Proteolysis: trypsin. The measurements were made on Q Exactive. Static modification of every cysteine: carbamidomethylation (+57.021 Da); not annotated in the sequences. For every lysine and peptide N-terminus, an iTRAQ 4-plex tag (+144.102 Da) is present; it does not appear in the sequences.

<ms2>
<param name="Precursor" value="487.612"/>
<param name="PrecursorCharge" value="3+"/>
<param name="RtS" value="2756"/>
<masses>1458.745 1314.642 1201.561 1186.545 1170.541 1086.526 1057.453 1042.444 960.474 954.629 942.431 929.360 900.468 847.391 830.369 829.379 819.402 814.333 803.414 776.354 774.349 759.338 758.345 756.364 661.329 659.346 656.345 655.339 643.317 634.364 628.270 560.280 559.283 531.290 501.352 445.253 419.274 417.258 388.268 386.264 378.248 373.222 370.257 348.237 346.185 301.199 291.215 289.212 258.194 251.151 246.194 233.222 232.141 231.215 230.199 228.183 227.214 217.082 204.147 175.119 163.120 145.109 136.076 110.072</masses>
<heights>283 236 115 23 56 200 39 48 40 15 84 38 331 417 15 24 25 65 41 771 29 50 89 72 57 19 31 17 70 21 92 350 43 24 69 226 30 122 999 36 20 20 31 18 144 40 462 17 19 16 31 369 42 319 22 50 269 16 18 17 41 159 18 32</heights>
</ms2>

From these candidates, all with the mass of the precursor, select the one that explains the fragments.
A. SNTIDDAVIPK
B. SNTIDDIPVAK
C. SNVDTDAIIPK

C
Count the b and y ions that match: 6 for A, 3 for B and 11 for C.

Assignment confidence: 99%
Matched peaks:
  145.109 cleaved tag
  204.147 a1
  217.082 internal-DT
  232.141 b1
  291.215 y1
  346.185 b2
  370.257 y2-18
  388.268 y2
  417.258 a3
  445.253 b3
  501.352 y3
  560.280 b4
  643.317 b5-18
  661.329 b5
  758.345 b6-18
  776.354 b6
  819.402 a7
  829.379 b7-18
  830.369 b7-17
  847.391 b7
  960.474 b8